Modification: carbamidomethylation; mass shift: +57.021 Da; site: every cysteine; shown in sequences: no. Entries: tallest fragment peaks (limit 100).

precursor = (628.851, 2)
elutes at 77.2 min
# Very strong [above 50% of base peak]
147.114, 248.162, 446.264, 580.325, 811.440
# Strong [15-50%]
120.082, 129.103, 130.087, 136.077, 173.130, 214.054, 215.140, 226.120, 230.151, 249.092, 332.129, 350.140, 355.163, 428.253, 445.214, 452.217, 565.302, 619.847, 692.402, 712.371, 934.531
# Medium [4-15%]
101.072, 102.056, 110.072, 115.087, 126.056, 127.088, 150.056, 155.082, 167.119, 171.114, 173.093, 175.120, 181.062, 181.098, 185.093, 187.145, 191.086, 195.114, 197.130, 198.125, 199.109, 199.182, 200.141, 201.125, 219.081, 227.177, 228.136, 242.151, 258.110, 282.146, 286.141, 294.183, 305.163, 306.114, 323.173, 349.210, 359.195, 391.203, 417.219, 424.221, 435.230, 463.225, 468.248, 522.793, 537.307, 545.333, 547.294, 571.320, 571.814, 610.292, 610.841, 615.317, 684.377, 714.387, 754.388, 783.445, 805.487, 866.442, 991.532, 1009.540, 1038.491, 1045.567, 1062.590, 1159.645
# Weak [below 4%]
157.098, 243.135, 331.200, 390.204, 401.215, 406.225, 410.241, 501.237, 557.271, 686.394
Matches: {"PPQEIFVPTTK": 0.99}
PTMs: none
Cleavages seen: 10 of 10
From protein: Small proline-rich protein 3 (SPRR3, Q9UBC9)
Location: 28-38
Neutral mass: 1255.687 Da
Labelled peaks: 101.07 is imm Q, 102.06 is imm E, 120.08 is imm F, 129.10 is y1-H2O+, 130.09 is y1-NH3+, 147.11 is y1+, 167.12 is a2+, 171.11 is internal-PT-CO, 181.10 is internal-PT-H2O, 195.11 is b2+, 197.13 is internal-VP, 198.13 is internal-PQ-CO, 199.11 is internal-PT, 215.14 is internal-EI-CO, 226.12 is internal-PQ, 230.15 is y2-H2O+, 243.14 is internal-EI, 248.16 is y2+, 258.11 is internal-QE, 305.16 is b3-H2O+, 323.17 is b3+, 331.20 is y3-H2O+, 349.21 is y3+, 355.16 is internal-PQE, 390.20 is internal-EIF, 424.22 is a4+, 428.25 is y4-H2O+, 446.26 is y4+, 452.22 is b4+, 468.25 is internal-PQEI, 522.79 is y9-H2O++, 537.31 is a5+, 545.33 is y5+, 547.29 is b5-H2O+, 565.30 is b5+, 571.32 is y10-H2O++, 571.81 is y10-NH3++, 580.33 is y10++, 615.32 is internal-PQEIF, 619.85 is precursor-H2O++, 684.38 is a6+, 692.40 is y6+, 712.37 is b6+, 714.39 is internal-PQEIFV, 783.45 is a7+, 805.49 is y7+, 811.44 is b7+, 934.53 is y8+, 991.53 is b9-H2O+, 1009.54 is b9+, 1045.57 is y9-NH3+, 1062.59 is y9+, 1159.65 is y10+

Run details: organism=Homo sapiens. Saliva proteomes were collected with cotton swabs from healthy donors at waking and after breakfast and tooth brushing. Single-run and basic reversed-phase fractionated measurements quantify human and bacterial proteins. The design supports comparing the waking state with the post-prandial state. Sample conditions: material: saliva; clinical group: healthy; fraction: 3. Frag. method: HCD.